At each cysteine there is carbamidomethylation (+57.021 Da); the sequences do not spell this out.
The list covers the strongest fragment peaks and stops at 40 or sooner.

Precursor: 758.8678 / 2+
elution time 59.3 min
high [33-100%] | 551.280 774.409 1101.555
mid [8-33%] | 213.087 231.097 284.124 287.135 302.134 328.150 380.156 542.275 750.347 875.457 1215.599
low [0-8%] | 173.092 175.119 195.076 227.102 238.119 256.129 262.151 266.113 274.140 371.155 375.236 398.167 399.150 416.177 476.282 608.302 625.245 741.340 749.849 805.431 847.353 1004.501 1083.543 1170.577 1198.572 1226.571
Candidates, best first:
1. (ac)-STANPETPNSTISR	high
PTMs: acetylation on the N-terminus
Calculated mass: 1515.7165 Da
Share of listed intensity explained: 88%
Protein: Deleted in azoospermia-like (DAZL, Q92904)
Location: 2-15
Species: Homo sapiens
Assigned peaks: 175.119 (y1+) | 262.151 (y2+) | 375.236 (y3+) | 476.282 (y4+) | 774.409 (y7+) | 875.457 (y8+) | 1004.501 (y9+) | 1101.555 (y10+) | 551.280 (y10++) | 1215.599 (y11+) | 608.302 (y11++) | 231.097 (b2+) | 302.134 (b3+) | 416.177 (b4+) | 1083.543 (y10-H2O+) | 542.275 (y10-H2O++) | 1198.572 (y11-NH3+) | 213.087 (b2-H2O+) | 284.124 (b3-H2O+) | 398.167 (b4-H2O+) | 399.150 (b4-NH3+) | 625.245 (b6-NH3+) | 274.140 (a3+) | 750.347 (precursor-NH3++) | 173.092 (int TA) | 227.102 (int PE) | 287.135 (int TAN) | 328.150 (int PET)

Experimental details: Sample species: Homo sapiens. Experimental condition: material: glioblastoma cell line cells. Frag. method: HCD.